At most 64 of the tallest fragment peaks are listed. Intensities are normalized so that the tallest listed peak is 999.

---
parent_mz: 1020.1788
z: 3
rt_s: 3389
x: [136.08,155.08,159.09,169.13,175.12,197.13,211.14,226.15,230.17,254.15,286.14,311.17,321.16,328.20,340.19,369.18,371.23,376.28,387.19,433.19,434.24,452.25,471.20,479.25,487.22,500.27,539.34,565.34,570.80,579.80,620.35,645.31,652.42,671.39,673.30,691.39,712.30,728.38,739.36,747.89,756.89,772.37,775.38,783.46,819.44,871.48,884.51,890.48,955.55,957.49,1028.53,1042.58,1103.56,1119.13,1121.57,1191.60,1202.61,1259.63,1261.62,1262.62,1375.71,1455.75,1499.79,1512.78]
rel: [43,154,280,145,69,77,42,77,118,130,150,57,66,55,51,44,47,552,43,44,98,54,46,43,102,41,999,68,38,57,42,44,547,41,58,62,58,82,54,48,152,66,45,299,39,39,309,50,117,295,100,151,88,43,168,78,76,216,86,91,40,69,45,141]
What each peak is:
376.28	y1
539.34	y2
652.42	y3
783.46	y4
884.51	y5
955.55	y6
1042.58	y7
1202.61	y8
1259.63	y9
1455.75	y11
728.38	y11^2+
1512.78	y12
756.89	y12^2+
286.14	b3
500.27	b5
775.38	b8
747.89	y12-H2O^2+
155.08	GP internal
169.13	PV-CO internal
197.13	PV internal
211.14	PL internal
254.15	VGP internal
311.17	GPVG internal
340.19	PLE internal
387.19	GDLT internal
433.19	M(+15.99)WV internal
487.22	PLEM(+15.99) internal
673.30	PLEM(+15.99)W internal
772.37	PLEM(+15.99)WV internal
136.08	Imm-Y
159.09	Imm-W
230.17	whole tag
Proposed peptides:
- LGDLTTSSPLEM(+15.99)WVGPVGC(+57.02)SATMIYK(+229.16) | fairly confident
- LGDLTTSSPLEMW(+15.99)VGPVGC(+57.02)SATMIYK(+229.16) | doubtful
These differ only in where the modification sits.
Modified residues: oxidation on M12, carbamidomethylation on C19 and a TMT 6/10/11-plex tag on K26
Elemental formula: C132[13C]4H217N30[15N]O42S3
Precursor mass error: +2.7 ppm
Backbone bonds with an ion: 14 of 25
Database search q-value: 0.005
Precursor neutral mass: 3057.515 Da

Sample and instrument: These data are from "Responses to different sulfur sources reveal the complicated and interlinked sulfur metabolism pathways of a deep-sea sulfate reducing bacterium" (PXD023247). The origin of the sample is Oceanidesulfovibrio marinus. Conditions of this sample: run type: fraction series; strain: CS1; material: cells. The proteins had been digested by trypsin. Spectra from Q Exactive Plus, fragmentation method HCD.